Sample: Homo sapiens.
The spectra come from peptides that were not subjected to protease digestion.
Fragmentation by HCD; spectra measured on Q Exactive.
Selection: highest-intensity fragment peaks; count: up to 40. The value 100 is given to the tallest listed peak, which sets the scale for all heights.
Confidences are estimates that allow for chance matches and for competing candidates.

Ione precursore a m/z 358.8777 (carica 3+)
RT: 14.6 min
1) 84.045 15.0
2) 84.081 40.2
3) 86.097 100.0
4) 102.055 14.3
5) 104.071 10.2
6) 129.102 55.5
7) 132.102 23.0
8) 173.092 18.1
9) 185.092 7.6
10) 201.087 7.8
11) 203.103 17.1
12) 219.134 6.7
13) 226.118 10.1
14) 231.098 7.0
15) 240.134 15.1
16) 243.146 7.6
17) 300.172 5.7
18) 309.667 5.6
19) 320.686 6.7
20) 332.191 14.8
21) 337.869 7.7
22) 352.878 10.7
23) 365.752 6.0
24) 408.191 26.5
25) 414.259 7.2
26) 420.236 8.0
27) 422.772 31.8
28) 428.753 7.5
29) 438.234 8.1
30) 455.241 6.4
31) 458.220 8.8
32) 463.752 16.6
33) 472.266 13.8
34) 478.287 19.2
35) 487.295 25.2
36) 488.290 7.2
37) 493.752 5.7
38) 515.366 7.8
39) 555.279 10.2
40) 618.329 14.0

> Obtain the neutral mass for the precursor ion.
1073.611 Da [(m/z − 1.00728) × 3].

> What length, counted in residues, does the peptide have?
Number of residues: 9.

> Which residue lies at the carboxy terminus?
Valine, i.e. V.

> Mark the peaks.
86.097 is L/I immonium | 84.081 is K-NH3 immonium | 422.772 is y7++ | 487.295 is y8++ | 478.287 is y8-H2O++ | 203.103 is a2+ | 84.045 is E-H2O immonium | 102.055 is E immonium | 352.878 is precursor-H2O+++ | 515.366 is y4+ | 414.259 is y7-NH3++ | 231.098 is b2+ | 365.752 is y6++

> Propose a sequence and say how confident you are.
TENSKLRKV
ID confidence: 90%
Other possibilities: none

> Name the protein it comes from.
Nicotinamide phosphoribosyltransferase (NAMPT, P43490), residues 44 to 52.

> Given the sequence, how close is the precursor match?
Calc. m/z 358.8804, error -7.5 ppm.